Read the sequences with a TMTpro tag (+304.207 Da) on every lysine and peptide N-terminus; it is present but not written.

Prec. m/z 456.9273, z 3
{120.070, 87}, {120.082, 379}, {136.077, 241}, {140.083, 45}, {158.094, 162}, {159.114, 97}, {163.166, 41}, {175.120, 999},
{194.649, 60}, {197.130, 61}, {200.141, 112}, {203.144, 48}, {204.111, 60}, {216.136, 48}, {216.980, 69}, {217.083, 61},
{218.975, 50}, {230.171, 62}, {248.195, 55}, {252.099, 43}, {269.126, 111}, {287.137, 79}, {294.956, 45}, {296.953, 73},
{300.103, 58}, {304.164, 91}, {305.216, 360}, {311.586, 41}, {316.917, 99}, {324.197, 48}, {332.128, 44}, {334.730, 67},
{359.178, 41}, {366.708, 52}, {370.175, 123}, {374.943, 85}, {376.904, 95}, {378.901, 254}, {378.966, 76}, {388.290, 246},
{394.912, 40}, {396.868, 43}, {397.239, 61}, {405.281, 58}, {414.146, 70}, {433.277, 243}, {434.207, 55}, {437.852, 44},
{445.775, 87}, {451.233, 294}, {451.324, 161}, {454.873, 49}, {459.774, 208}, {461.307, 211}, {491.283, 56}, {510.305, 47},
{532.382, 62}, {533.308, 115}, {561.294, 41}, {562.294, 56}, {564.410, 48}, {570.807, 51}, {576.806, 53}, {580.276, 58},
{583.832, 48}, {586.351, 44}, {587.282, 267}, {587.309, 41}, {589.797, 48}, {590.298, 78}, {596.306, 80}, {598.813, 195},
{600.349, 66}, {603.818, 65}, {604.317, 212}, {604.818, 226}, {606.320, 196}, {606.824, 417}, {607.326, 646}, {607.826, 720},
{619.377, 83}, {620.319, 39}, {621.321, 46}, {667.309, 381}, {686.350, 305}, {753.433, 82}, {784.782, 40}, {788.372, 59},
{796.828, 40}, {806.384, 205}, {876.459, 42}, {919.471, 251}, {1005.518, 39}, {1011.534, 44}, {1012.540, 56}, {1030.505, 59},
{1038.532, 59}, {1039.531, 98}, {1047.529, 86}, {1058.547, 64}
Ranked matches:
  QLRSEFER	0.99
PTMs: only the fixed ones; Formula: C53[13C]7H98N16[15N]2O18; Monoisotopic mass: 1367.7482 Da; Explained intensity: 31%; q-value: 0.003; Order not shown by the fragments: L2-R3
What each peak is:
| m/z | ion |
|---|---|
| 175.120 | y1 |
| 304.164 | y2 |
| 451.233 | y3 |
| 580.276 | y4 |
| 667.309 | y5 |
| 433.277 | b1 |
| 459.774 | b5²⁺ |
| 533.308 | b6²⁺ |
| 158.094 | y1-NH3 |
| 287.137 | y2-NH3 |
| 434.207 | y3-NH3 |
| 806.384 | y6-NH3 |
| 919.471 | y7-NH3 |
| 405.281 | a1 |
| 120.082 | Imm-F |
| 305.216 | intact tag |

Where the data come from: Sample from Mus musculus. Recorded for this sample: run type: fraction series; material: cerebellum; fraction: 54. enzyme=trypsin. Precursors were fragmented using HCD; instrument: Orbitrap Exploris 480.